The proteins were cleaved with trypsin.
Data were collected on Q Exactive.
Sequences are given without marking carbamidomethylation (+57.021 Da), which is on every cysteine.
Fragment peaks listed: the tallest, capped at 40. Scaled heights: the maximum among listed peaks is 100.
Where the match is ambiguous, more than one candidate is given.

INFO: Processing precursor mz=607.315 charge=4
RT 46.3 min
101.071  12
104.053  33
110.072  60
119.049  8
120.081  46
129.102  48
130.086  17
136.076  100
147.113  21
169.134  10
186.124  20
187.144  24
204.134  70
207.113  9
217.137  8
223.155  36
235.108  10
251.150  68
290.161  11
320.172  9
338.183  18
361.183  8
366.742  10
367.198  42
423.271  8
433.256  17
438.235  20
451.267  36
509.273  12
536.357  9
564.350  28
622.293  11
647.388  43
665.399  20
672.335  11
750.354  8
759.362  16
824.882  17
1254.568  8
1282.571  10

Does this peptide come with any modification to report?
No.

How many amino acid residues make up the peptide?
The peptide is 21 residues long.

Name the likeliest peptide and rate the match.
HLSLLTIMSNRLCSQYAAYGK
Confidence: 99%

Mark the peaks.
101.071 [immonium Q]; 104.053 [immonium M]; 110.072 [immonium H]; 129.102 [y(1)-H2O]; 130.086 [y(1)-NH3]; 136.076 [immonium Y]; 147.113 [y(1)]; 186.124 [y(2)-H2O]; 204.134 [y(2)]; 207.113 [int YA-CO]; 223.155 [a(2)]; 235.108 [int YA]; 251.150 [b(2)]; 320.172 [b(3)-H2O]; 338.183 [b(3)]; 367.198 [y(3)]; 423.271 [a(4)]; 433.256 [b(4)-H2O]; 438.235 [y(4)]; 451.267 [b(4)]; 509.273 [y(5)]; 536.357 [a(5)]; 564.350 [b(5)]; 647.388 [b(6)-H2O]; 665.399 [b(6)]; 672.335 [y(6)]; 750.354 [y(13)-H2O++]; 759.362 [y(13)++]; 824.882 [y(14)++]